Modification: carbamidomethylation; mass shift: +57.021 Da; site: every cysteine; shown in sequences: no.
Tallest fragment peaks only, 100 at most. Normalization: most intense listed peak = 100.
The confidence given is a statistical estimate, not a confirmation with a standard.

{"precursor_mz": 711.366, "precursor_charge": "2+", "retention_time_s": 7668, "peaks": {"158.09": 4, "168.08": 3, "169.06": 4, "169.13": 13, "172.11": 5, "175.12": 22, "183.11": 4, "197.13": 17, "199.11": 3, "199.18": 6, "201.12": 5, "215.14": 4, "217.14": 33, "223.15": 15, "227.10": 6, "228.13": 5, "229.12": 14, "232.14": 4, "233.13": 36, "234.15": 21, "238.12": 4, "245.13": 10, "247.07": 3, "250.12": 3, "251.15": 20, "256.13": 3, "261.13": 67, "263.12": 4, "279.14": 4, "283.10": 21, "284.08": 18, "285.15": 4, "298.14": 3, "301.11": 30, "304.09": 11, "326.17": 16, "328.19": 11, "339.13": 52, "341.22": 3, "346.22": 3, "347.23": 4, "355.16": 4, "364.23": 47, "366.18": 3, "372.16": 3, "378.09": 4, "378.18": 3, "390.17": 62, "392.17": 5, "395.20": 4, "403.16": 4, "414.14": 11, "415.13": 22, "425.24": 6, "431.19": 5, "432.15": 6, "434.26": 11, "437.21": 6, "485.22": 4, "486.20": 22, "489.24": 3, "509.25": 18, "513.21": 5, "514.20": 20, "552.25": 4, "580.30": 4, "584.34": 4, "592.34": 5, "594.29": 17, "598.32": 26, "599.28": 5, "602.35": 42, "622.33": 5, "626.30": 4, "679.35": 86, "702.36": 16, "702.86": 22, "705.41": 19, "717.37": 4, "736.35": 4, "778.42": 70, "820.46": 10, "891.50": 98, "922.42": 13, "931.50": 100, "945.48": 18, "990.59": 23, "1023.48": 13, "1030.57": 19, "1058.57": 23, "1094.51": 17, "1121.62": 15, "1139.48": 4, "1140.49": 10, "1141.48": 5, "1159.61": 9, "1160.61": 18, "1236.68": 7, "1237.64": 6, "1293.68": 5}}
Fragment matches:
y1 175.12
y2 232.14
y3 395.20
y4 509.25
y5 622.33
y6 679.35
y7 778.42
y8 891.50
y10 1121.62
b3 301.11
b4 432.15
y3-NH3 378.18
b2-H2O 168.08
b2-NH3 169.06
b3-H2O 283.10
b3-NH3 284.08
b4-H2O 414.14
b4-NH3 415.13
b5-H2O 513.21
b5-NH3 514.20
b6-H2O 626.30
a2 158.09
p-H2O++ 702.36
p-NH3++ 702.86
int. GIN 285.15
int. GDM 304.09
int. GDMV 403.16
Best candidate: QGDMVLVGINYGR
Assignment confidence: 99%
Modifications: none | Share of listed intensity explained: 34% | Cleavages seen: 10 of 12 | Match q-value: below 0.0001 | Protein match: Translation initiation factor IF-2 (infB, Q9HV55) | Location: 544-556 | Taxon: Pseudomonas aeruginosa | Precursor neutral mass: 1420.717 Da
Another precursor seems to contribute: M[Oxidation]LEVPEGFVVQR (2+), giving b2 261.13, b3 390.17, b4 489.24, y6 705.41, y8 931.50, y10 1159.61

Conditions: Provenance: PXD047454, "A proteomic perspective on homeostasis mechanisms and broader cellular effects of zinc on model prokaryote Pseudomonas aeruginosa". The sample material stems from Pseudomonas aeruginosa PAO1. Cell pellets lysed in HEPES/SDS, benzonase, DTT/iodoacetamide, magnetic bead (SP3-like) clean-up, trypsin digestion; C18 nanoLC 240-min gradient on Q Exactive, DDA top10 and DIA 24 m/z windows. Experimental condition: material: cells; medium: M9 minimal medium; time: 16 h (mid-log phase). Digestion: trypsin. Instrument: Q Exactive.